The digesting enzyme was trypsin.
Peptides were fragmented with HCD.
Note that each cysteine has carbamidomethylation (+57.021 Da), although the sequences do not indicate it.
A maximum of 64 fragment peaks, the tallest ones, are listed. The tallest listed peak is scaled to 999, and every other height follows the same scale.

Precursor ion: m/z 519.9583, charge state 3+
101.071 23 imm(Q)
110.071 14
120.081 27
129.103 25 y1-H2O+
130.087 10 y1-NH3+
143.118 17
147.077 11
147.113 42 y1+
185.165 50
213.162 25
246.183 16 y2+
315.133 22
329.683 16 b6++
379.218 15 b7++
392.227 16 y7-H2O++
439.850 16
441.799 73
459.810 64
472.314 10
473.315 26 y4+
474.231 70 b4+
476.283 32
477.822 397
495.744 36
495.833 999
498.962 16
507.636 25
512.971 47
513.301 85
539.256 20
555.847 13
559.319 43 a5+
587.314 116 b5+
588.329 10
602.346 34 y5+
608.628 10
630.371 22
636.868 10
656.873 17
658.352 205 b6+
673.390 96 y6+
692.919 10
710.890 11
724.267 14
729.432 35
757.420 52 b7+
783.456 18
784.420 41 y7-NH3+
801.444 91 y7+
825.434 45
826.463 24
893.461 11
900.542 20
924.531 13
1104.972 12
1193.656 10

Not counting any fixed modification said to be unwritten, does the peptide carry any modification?
No modification to report.

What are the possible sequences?
  RTESIAVQAENLVK 99%

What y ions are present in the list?
y1, y2, y4, y5, y6 and y7.

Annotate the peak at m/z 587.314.
m/z: 587.314 | Ion: b5+ | Description: the first 5 residues (RTESI), charge 1+

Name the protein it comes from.
Nesprin-1 (SYNE1, Q8NF91), residues 1388 to 1401.